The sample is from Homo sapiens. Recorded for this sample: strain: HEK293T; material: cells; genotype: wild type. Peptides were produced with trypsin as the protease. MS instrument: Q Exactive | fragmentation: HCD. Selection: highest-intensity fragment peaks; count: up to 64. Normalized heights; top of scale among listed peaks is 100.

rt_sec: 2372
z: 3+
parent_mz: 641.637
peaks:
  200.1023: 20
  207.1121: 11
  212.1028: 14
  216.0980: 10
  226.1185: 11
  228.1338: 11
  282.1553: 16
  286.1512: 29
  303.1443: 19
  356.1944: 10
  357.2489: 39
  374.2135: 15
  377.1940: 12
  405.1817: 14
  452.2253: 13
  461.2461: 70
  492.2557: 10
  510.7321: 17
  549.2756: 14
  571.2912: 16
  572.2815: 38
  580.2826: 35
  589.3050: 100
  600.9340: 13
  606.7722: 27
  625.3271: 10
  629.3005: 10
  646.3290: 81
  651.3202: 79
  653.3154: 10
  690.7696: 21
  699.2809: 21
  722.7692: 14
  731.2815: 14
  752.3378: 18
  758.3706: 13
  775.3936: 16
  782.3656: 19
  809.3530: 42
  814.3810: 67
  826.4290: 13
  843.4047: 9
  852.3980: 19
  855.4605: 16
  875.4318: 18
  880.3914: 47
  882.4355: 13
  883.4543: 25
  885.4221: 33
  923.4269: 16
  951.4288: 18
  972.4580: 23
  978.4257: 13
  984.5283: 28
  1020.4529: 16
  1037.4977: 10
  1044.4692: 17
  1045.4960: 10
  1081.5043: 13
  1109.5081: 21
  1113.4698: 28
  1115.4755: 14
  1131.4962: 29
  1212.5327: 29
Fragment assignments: 200.1023: int(GAA); 377.1940: b2+; 405.1817: b6++; 452.2253: y3+; 510.7321: b9-H2O++; 580.2826: y4+; 651.3202: y5+; 752.3378: b5+; 809.3530: b6+; 814.3810: y6+; 852.3980: a7+; 880.3914: b7+; 885.4221: y7+; 951.4288: b8+; 972.4580: y8+; 1020.4529: b9-H2O+; 1081.5043: a10+; 1109.5081: b10+
Top candidate: (cam)-YRPYDGAASAYAQNYR
Chance of being right: 0.55
Competing matches: YRPYD(cam)GAASAYAQNYR, 0.10
Positional isomers that this scan does not fully resolve.
Measured neutral mass: 1921.889 Da